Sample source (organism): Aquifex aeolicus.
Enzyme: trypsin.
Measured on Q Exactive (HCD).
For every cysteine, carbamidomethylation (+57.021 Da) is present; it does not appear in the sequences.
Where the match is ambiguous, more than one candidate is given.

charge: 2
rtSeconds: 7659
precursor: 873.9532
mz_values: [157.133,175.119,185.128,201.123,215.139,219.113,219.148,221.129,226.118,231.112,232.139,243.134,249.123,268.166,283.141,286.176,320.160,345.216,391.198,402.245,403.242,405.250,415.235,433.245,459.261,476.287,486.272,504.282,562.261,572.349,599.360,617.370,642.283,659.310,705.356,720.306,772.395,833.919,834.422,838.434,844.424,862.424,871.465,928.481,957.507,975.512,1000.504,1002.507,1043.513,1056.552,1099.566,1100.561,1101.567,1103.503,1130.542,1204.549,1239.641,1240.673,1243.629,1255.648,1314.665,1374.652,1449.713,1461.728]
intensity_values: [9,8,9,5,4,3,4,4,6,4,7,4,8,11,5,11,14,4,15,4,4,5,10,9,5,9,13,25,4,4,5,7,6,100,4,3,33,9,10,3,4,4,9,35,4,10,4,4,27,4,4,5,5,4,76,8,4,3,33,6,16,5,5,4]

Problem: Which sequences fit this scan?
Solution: AITFAISDGVIPSNEGR (prob. 0.99)

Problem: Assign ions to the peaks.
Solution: 175.119 is y1, 232.139 is y2, 562.261 is y5, 659.310 is y6, 772.395 is y7, 871.465 is y8, 928.481 is y9, 1043.513 is y10, 1130.542 is y11, 1243.629 is y12, 1314.665 is y13, 1461.728 is y14, 838.434 is y16^2, 185.128 is b2, 286.176 is b3, 433.245 is b4, 504.282 is b5, 617.370 is b6, 975.512 is b10, 642.283 is y6-NH3, 268.166 is b3-H2O, 415.235 is b4-H2O, 486.272 is b5-H2O, 599.360 is b6-H2O, 957.507 is b10-H2O, 157.133 is a2, 405.250 is a4, 476.287 is a5, 201.123 is int. IS, 215.139 is int. IT, 219.113 is int. FA, 221.129 is int. TF-CO, 231.112 is int. TF-H2O, 249.123 is int. TF, 320.160 is int. TFA

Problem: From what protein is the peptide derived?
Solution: Alanine--tRNA ligase (alaS, O67323), residues 276 to 292.

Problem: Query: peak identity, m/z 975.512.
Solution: m/z 975.512 represents b10, namely the first 10 residues (AITFAISDGV), charge 1+.

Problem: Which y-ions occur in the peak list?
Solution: y1, y2, y5, y6, y7, y8, y9, y10, y11, y12, y13, y14 and y16.